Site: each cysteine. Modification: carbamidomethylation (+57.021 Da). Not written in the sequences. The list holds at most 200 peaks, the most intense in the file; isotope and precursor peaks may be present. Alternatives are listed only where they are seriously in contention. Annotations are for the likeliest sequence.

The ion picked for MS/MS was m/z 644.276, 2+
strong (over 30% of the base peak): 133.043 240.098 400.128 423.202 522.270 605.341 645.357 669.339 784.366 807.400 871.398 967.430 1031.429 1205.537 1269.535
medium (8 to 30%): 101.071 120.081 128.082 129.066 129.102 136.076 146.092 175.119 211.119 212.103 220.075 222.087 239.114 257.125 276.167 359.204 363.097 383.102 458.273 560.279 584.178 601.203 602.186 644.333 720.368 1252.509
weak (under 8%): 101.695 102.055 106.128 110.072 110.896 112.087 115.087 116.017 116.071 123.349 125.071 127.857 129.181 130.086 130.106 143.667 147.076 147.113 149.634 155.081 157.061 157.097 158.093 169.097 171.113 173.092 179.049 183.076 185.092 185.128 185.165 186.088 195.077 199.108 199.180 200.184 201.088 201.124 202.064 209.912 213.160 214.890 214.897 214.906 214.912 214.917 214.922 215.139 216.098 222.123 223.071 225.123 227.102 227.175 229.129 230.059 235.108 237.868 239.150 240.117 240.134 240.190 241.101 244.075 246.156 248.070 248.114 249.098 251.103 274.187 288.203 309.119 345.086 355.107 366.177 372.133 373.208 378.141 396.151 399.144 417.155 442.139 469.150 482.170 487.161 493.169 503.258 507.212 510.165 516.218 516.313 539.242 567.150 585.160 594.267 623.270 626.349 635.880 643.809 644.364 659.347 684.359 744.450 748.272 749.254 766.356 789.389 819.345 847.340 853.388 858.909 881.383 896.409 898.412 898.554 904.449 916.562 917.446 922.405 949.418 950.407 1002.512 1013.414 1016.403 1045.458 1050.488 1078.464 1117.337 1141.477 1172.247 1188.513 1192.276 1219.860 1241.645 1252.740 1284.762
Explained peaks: 101.07 a1; 112.09 immonium R-NH3; 120.08 immonium F; 133.04 immonium C(cam); 158.09 y1-NH3; 175.12 y1; 220.08 internal CS-CO; 229.13 a2; 230.06 internal CS-H2O; 239.11 b2-H2O; 240.10 b2-NH3; 240.12 b2-H2O 13C; 248.07 internal CS; 257.13 b2; 276.17 y2; 345.09 internal CSD-H2O; 359.20 y3-CH4SO; 363.10 internal CSD; 399.14 b3-H2O; 400.13 b3-NH3; 417.16 b3; 423.20 y3; 458.27 y4-CH4SO; 487.16 b4-NH3; 507.21 y8-H2O²⁺; 510.17 internal CSDF; 516.22 y8²⁺; 522.27 y4; 601.20 b5-H2O; 602.19 b5-NH3; 605.34 y5-CH4SO; 669.34 y5; 720.37 y6-CH4SO; 748.27 b6-H2O; 749.25 b6-NH3; 766.36 y6-H2O; 784.37 y6; 807.40 y7-CH4SO; 847.34 b7-H2O; 853.39 y7-H2O; 871.40 y7; 967.43 y8-CH4SO; 1013.41 y8-H2O; 1031.43 y8; 1141.48 y9-H2O
Candidate: QQCSDFVM[Oxidation]TR, 0.99
PTMs: oxidation on M8 | Calculated monoisotopic mass: 1286.5384 Da | Intensity explained: 57% | Backbone bonds with an ion: 8 of 9 | Precursor neutral mass: 1286.537 Da | Order taken from the database: none

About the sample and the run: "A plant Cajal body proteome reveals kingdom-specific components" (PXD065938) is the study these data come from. The sample was prepared from Nicotiana benthamiana. For digestion, trypsin was used. These are deconvoluted peaks, so an ion of higher charge, the precursor included, can appear at its 1+ m/z.